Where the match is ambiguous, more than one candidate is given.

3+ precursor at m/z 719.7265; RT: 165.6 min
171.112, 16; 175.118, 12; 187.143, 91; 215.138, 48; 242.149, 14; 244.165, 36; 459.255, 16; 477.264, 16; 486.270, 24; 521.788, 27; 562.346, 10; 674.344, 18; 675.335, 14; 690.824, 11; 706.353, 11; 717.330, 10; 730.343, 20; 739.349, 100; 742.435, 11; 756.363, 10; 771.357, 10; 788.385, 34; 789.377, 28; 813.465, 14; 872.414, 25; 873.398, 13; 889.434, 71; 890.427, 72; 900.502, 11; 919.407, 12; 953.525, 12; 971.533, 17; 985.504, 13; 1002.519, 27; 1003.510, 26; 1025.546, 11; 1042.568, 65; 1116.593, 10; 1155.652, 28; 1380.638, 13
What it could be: {"AVAIMK(cam)AASAALITNTNSQPK": "speculative, 35%", "AVAIM(cam)KAASAALITNTNSQPK": "speculative, 35%"}
Observed mass: 2156.158 Da
Assigned peaks (first sequence):
ion	m/z
int. IT-CO	187.143
y_8	889.434
b_11	1042.568
int. IT	215.138
y_2	244.165
y_7	788.385
b_12	1155.652
b_11^2+	521.788
y_9	1002.519
y_8-NH3	872.414
b_5	486.270
y_6	674.344
b_10	971.533
b_2	171.112
y_4	459.255
b_10-H2O^2+	477.264
b_8	813.465
b_3	242.149
b_10-H2O	953.525
b_11-NH3	1025.546
b_9	900.502
y_7-NH3	771.357

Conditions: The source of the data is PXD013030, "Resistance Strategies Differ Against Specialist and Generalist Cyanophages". Sample details: organism: Synechococcus; treatment: cyanophage infection. Cleaved with trypsin. MS/MS on Q Exactive, fragmentation by HCD.